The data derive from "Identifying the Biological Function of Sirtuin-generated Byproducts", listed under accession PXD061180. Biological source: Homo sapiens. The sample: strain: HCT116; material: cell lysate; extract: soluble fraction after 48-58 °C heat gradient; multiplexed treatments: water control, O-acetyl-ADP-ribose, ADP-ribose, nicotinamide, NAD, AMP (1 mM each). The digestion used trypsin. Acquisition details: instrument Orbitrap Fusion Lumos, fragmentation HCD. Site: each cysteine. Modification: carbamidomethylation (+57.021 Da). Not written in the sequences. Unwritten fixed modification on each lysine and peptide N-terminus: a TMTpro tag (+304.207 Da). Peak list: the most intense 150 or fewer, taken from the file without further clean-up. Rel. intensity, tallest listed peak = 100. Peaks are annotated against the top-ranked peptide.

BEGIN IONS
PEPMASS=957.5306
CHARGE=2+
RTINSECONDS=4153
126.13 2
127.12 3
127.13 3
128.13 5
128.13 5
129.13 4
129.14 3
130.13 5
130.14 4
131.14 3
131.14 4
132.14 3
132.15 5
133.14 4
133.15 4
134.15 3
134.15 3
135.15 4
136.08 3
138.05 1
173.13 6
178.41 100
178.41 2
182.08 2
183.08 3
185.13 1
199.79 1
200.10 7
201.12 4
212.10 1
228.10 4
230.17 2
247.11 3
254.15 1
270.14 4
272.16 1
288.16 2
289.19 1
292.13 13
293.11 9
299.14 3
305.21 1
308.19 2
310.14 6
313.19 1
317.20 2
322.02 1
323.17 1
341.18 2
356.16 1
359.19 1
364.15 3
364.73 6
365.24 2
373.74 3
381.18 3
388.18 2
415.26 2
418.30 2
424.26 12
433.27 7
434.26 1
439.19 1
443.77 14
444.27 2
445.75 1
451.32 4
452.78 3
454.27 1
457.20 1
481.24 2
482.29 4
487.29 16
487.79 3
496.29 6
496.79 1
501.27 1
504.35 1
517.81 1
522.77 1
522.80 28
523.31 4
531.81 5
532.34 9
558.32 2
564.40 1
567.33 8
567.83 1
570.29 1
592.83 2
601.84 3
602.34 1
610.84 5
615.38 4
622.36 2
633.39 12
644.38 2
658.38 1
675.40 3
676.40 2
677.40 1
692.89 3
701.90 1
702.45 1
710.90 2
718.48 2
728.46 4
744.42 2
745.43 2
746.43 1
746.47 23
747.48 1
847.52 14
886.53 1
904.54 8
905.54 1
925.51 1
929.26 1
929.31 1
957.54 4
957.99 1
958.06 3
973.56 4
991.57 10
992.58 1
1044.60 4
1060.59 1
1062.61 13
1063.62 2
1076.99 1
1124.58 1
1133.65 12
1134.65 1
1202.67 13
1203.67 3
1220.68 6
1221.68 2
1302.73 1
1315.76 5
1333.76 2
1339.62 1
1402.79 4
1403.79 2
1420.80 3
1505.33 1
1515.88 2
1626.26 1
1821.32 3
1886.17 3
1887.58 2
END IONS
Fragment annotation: 746.47 b4, 847.52 b5, 1202.67 b10-H2O, 292.13 y2-H2O, 1062.61 b8, 633.39 b3, 1133.65 b9, 991.57 b7, 532.34 b2, 293.11 y2-NH3, 904.54 b6, 433.27 b1, 1220.68 b10, 310.14 y2, 130.13 tag reporter, 128.13 tag reporter, 1315.76 b11-H2O, 132.15 tag reporter, 128.13 tag reporter, 1044.60 b8-H2O, 728.46 b4-H2O, 129.13 tag reporter, 270.14 internal-SIS-H2O, 135.15 tag reporter, 133.14 tag reporter, 131.14 tag reporter, 615.38 b3-H2O, 973.56 b7-H2O, 133.15 tag reporter, 1402.79 b12-H2O, 130.14 tag reporter, 1203.67 b10-H2O 13C, 129.14 tag reporter, 136.08 immonium Y, 127.13 tag reporter, 132.14 tag reporter, 131.14 tag reporter, 134.15 tag reporter, 1420.80 b12, 364.15 y3-NH3, 134.15 tag reporter, 127.12 tag reporter, 381.18 y3, 126.13 tag reporter, 415.26 internal-VTIT, 1221.68 b10 13C, 1515.88 b13-H2O, 1333.76 b11, 1403.79 b12-H2O 13C, 1063.62 b8 13C, 182.08 y1, 718.48 a4, 288.16 internal-SIS, 1134.65 b9 13C, 747.48 b4 13C, 272.16 internal-ITG, 305.21 whole tag, 504.35 a2, 992.58 b7 13C, 254.15 internal-ITG-H2O, 886.53 b6-H2O, 359.19 internal-ITGS, 905.54 b6 13C, 313.19 internal-LAQ
Top hit: QVTITGSAASISLAQY
Assignment confidence: firm
Formula: C78[13C]7H141N19[15N]2O28
Error: +1.9 ppm
Cleavages seen: 15 of 15
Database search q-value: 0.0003